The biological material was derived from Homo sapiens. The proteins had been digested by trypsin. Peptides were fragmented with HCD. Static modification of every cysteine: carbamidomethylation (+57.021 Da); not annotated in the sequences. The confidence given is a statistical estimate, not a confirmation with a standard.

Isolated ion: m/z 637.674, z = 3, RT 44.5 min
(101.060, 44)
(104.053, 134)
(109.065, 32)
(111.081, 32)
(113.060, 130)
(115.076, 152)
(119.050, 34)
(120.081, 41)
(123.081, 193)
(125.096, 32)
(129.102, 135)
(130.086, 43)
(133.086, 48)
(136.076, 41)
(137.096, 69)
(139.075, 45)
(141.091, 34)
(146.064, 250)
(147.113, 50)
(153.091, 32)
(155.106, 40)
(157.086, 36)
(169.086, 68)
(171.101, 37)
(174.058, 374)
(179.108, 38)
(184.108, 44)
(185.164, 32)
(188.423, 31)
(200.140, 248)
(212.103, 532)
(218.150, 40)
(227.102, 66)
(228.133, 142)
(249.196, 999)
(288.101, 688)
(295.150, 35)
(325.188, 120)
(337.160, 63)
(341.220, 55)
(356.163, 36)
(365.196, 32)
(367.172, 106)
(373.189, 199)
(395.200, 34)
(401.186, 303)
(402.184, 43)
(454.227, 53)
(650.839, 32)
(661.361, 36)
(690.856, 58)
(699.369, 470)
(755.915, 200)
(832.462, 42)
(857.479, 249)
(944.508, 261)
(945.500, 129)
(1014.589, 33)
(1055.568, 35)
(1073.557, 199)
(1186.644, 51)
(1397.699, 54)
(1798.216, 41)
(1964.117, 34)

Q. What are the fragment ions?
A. 147.113 y1; 661.361 y5; 857.479 y7; 944.508 y8; 1073.557 y9; 1186.644 y10; 650.839 y11²⁺; 699.369 y12²⁺; 755.915 y13²⁺; 174.058 b1; 288.101 b2; 401.186 b3; 129.102 y1-H2O; 130.086 y1-NH3; 690.856 y12-NH3²⁺; 146.064 a1; 373.189 a3; 184.108 int PN-CO; 200.140 int NL-CO; 212.103 int PN; 228.133 int NL; 325.188 int LPN; 341.220 int NLL; 454.227 int PNIE; 104.053 Imm-M

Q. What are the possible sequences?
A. [Acetyl]-MNLLPNIESPVTRQEK
Confidence in the match: 99%

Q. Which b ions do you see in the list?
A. b1, b2 and b3.

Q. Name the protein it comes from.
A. 26S proteasome regulatory subunit 6A (PSMC3, P17980), residues 1 to 16.

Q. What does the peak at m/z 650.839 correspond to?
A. The peak at m/z 650.839 is the ion y11²⁺, which here means the last 11 residues (NIESPVTRQEK), charge 2+.